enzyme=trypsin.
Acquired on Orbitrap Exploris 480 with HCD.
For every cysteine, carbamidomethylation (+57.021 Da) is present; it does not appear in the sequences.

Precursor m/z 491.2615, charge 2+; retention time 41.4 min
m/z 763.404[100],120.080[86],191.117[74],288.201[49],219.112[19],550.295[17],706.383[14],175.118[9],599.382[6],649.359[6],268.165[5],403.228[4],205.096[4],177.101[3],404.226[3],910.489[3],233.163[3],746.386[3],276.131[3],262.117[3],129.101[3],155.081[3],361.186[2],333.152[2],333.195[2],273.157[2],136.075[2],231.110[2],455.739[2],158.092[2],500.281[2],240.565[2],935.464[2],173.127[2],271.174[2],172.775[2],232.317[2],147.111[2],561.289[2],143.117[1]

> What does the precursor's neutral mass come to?
The expression (m/z − 1.00728) × 2 evaluates to 980.508 Da.

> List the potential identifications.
{"AFGGVFDIR": "99%"}

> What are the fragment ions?
120.08 [imm F], 158.09 [y1-NH3], 175.12 [y1], 177.10 [int. FG-CO], 191.12 [a2], 205.10 [int. FG], 219.11 [b2], 262.12 [int. FGG], 271.17 [y2-NH3], 276.13 [b3], 288.20 [y2], 333.15 [b4], 361.19 [int. FGGV], 403.23 [y3], 455.74 [y8(2+)], 550.30 [y4], 649.36 [y5], 706.38 [y6], 763.40 [y7]

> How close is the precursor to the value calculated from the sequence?
The error is +0.5 ppm relative to the theoretical m/z of 491.2613.